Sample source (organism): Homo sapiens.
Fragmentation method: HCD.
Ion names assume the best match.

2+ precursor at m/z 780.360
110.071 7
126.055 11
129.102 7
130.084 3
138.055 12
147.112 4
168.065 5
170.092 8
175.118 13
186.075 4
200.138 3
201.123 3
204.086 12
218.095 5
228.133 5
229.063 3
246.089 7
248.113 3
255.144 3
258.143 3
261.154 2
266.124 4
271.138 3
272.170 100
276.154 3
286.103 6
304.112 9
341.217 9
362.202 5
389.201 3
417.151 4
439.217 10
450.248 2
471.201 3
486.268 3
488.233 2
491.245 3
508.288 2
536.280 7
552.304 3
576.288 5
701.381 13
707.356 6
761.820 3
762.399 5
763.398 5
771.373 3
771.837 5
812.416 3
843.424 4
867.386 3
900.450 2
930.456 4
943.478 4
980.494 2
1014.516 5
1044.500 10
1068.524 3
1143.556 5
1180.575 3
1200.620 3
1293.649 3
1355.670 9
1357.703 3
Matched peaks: 175.118 [y1] | 218.095 [a2] | 229.063 [b2-NH3] | 246.089 [b2] | 255.144 [y2-NH3] | 271.138 [NGV internal] | 272.170 [y2] | 417.151 [b4] | 486.268 [y4] | 771.837 [prec-NH3++] | 843.424 [y8] | 930.456 [y9] | 1044.500 [y10] | 1143.556 [y11]
Shortlist:
1) NMNGVNSSNGVVDPR	99%
Modifications: none; Molecular formula: C61H102N22O24S; Calculated monoisotopic mass: 1558.7158 Da; Explained intensity: 41%; Protein: Ubiquitin-conjugating enzyme E2 variant 1 (UBE2V1, Q13404); Position in protein: 89-103; Order taken from the database: N1-M2, N3-G4, S8-V11, V12-D13